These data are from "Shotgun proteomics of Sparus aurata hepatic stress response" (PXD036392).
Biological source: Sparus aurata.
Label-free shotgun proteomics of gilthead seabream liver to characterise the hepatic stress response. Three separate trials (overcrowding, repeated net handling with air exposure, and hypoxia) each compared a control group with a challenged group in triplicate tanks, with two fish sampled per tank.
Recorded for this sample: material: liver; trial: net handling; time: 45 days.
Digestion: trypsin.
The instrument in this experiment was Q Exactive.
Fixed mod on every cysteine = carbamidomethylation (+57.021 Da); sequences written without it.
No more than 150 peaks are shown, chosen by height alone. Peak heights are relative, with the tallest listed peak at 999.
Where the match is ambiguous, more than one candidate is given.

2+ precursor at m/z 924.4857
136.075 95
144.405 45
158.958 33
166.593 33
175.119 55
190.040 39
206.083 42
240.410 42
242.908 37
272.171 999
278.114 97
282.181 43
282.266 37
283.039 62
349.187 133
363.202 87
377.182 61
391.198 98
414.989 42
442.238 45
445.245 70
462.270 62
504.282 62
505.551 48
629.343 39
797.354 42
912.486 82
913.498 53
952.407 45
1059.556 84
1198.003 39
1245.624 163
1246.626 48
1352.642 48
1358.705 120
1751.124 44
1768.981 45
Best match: VGGYILGEFGNLIAGDPR
Assignment confidence: strong
Calculated monoisotopic mass: 1846.9577 Da
Precursor mass error: -0.5 ppm
Cleavages seen: 7 of 17
From protein: AP-2 complex subunit alpha (AP2A1, A0A671YC99)
Protein positions: 499-516
Measured neutral mass: 1846.957 Da
Stretches of unproven order: V1-Y4, G7-E8, G10-D16
What each peak is:
ion	m/z
y2+	272.17
y12+	1245.62
a4+	349.19
y13+	1358.71
int GGYI	391.20
int GGY	278.11
immonium Y	136.08
y10+	1059.56
y9+	912.49
b4+	377.18
y1+	175.12
y12+ M+1	1246.63